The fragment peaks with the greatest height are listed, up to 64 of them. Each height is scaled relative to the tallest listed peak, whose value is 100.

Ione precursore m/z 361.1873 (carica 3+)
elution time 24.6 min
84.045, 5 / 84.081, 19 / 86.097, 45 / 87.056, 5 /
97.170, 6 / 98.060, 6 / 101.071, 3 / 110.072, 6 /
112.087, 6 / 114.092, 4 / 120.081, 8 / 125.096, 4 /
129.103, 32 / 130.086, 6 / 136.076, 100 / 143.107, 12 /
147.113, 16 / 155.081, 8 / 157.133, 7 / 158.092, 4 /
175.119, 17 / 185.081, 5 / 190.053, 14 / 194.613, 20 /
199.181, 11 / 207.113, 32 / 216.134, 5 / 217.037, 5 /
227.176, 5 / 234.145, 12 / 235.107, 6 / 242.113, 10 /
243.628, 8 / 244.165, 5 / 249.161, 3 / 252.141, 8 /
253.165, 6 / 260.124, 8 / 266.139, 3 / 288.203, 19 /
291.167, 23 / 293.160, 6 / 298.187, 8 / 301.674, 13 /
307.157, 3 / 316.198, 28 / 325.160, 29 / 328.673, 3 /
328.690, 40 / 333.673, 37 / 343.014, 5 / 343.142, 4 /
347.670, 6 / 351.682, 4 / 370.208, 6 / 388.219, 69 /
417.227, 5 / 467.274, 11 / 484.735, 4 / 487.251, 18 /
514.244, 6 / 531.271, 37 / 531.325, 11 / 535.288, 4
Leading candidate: IRM[Oxidation]NYPGSK - confident
Share of listed intensity explained: 52% | Bonds covered: 7 of 8 | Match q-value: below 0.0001 | Protein: Vinculin (Vinc, O46037) | Taxon: Drosophila melanogaster | Measured neutral mass: 1080.540 Da | Stretches of unproven order: R2-M3
Fragment annotation:
136.076: Y immonium
388.219: y4+
86.097: L/I immonium
531.271: b4+
129.103: y1-H2O+
291.167: y3+
194.613: y4++
84.081: K-NH3 immonium
147.113: y1+
234.145: y2+
467.274: b4-CH4SO+
242.113: internal-PGS
155.081: internal-PG
112.087: R-NH3 immonium
514.244: b4-NH3+
253.165: b2-NH3+
347.670: b5++
130.086: y1-NH3+
370.208: y4-H2O+
417.227: b3+
216.134: y2-H2O+
87.056: N immonium
484.735: y8++
266.139: b4++

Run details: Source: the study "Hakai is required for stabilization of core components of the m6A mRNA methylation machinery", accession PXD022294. The sample is from Drosophila melanogaster. Sample conditions: strain: S2R+; material: cells; genotype: control knockdown (lacZ dsRNA). Digestion of the proteins employed trypsin. Tandem mass spectra were obtained on Q Exactive Plus by means of HCD fragmentation.